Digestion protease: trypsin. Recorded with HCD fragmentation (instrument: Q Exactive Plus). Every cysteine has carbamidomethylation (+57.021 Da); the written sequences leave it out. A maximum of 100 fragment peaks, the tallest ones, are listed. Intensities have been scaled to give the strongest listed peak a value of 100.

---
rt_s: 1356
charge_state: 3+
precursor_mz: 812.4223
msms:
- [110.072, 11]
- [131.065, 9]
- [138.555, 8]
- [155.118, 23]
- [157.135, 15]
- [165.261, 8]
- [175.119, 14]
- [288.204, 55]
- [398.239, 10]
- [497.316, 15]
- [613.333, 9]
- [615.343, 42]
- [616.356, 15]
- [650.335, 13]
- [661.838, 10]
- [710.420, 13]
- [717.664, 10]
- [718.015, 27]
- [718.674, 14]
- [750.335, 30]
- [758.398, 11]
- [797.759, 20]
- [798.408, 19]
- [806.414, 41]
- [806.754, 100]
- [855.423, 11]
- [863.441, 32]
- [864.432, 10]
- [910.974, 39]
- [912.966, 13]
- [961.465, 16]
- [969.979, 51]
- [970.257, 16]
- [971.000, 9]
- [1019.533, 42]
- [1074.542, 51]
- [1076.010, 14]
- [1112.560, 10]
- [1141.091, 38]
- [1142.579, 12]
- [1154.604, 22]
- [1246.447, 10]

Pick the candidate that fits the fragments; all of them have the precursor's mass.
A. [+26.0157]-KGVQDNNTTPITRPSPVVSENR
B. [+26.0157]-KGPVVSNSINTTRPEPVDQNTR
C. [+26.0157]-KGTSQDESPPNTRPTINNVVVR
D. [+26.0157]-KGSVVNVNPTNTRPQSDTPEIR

D; [+26.0157]-KGSVVNVNPTNTRPQSDTPEIR. b and y ion matches: 4 for A, 5 for B, 4 for C and 17 for D.

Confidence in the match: high
Fragment ions:
m/z 175.119: y1
m/z 288.204: y2
m/z 615.343: y5
m/z 650.335: y11^2
m/z 806.414: y14^2
m/z 863.441: y15^2
m/z 912.966: y16^2
m/z 969.979: y17^2
m/z 1019.533: y18^2
m/z 1112.560: y20^2
m/z 1141.091: y21^2
m/z 155.118: b1
m/z 398.239: b4
m/z 497.316: b5
m/z 710.420: b7
m/z 910.974: b17^2
m/z 1074.542: b20^2
m/z 961.465: y17-NH3^2
m/z 806.754: p-NH3^3